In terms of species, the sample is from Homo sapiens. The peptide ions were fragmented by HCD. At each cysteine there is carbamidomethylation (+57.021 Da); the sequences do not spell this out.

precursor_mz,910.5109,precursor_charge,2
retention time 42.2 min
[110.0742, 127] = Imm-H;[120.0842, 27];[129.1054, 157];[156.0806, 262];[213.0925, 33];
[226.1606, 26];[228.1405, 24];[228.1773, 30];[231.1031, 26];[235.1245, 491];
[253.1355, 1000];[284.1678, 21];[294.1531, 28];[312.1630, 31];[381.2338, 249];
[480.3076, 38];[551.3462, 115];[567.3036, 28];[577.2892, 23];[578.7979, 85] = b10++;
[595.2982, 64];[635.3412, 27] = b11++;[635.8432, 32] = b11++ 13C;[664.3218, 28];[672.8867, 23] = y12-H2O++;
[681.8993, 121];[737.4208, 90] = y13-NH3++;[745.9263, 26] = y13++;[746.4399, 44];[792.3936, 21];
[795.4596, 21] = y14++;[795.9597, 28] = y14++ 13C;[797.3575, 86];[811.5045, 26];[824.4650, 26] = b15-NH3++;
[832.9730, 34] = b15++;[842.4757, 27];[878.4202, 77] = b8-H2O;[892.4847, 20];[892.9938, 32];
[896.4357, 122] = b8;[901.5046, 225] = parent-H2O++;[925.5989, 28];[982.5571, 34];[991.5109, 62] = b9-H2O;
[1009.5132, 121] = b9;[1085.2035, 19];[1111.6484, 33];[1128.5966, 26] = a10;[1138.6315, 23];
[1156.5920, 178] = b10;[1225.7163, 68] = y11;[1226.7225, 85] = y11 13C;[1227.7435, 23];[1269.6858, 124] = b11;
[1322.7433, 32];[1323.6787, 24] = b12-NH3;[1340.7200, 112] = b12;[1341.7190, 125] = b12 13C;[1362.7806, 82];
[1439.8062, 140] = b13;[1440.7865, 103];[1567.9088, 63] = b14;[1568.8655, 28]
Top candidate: ETVKHSDVLFLAVKPH (99%)
Chemical formula: C84H134N22O23
Calculated mass: 1818.9992 Da
Precursor error: +4.4 ppm
Share of listed intensity explained: 37%
Bonds covered: 11 of 15
Source protein: Pyrroline-5-carboxylate reductase 2 (PYCR2, Q96C36)
Residues: 58-73
Organism: Homo sapiens
Order not fixed by the main ion series: E1-T2, K4-H5, S6-V8